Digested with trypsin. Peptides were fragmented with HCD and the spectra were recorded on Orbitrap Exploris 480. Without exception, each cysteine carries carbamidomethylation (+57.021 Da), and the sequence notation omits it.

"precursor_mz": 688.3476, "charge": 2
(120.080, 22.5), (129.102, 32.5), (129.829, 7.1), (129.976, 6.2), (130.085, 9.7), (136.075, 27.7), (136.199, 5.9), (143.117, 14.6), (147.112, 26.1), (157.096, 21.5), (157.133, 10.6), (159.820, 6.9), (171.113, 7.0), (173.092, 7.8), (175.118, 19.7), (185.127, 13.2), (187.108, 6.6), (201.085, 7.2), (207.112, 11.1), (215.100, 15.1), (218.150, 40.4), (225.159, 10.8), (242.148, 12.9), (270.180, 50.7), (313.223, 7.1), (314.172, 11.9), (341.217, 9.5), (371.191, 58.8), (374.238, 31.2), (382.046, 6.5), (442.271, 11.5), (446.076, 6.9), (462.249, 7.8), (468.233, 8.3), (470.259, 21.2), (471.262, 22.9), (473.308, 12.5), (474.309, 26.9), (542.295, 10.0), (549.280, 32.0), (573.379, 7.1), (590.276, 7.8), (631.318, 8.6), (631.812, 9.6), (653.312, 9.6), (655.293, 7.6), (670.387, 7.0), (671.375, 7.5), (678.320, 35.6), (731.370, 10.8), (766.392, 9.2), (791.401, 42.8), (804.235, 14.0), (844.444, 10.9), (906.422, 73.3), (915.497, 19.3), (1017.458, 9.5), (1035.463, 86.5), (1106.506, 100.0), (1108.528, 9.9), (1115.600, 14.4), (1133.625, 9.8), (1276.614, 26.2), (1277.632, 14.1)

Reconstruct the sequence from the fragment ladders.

Neutral precursor mass: 1374.681 Da, from m/z 688.3476 at charge 2+.

Stepping through the y ions from the C-terminus, beginning from water plus a proton (19.018):
y1 175.118: +156.100 = R
y3 462.249: +287.131 = a gap that fits M + R, or T + W (order open)
y4 549.280: +87.031 = S
y5 678.320: +129.040 = E
y6 791.401: +113.081 = L/I
y7 906.422: +115.021 = D
y8 1035.463: +129.041 = E
y9 1106.506: +71.043 = A
y11 1276.614: +170.108 = a gap that fits A + V, or G + L/I (order open)
Between the last y ion and the whole peptide (MH+): 99.07 = V

From a start of one proton (1.007), the b ions read from the N-terminal end:
b? 157.096: +156.089 = a gap that fits R, or G + V (order open)
b? 270.180: +113.084 = L/I
b? 341.217: +71.037 = A
b? 470.259: +129.042 = E

The complement of y 1276.614 lies 57.01 from b 157.096: G

Sequence with mass gaps: VGLAEDLES<287.131>R. L stands for leucine or isoleucine, which have the same mass.

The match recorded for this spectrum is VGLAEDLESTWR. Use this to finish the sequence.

287.131 Da is TW, whose residues add up to 287.127.
Whole peptide: calculated 1374.678 Da, measured 1374.681.

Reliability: almost certain
Interpreted peaks:
mz,ion
175.118,y1
462.249,y3
549.280,y4
678.320,y5
791.401,y6
906.422,y7
1035.463,y8
1106.506,y9
1276.614,y11
157.096,b2
270.180,b3
341.217,b4
470.259,b5
1017.458,y8-H2O
129.102,a2
313.223,a4
143.117,int(GL-CO)
157.133,int(LA-CO)
171.113,int(GL)
173.092,int(AE-CO)
185.127,int(LA)
201.085,int(AE)
242.148,int(GLA)
314.172,int(LAE)
371.191,int(GLAE)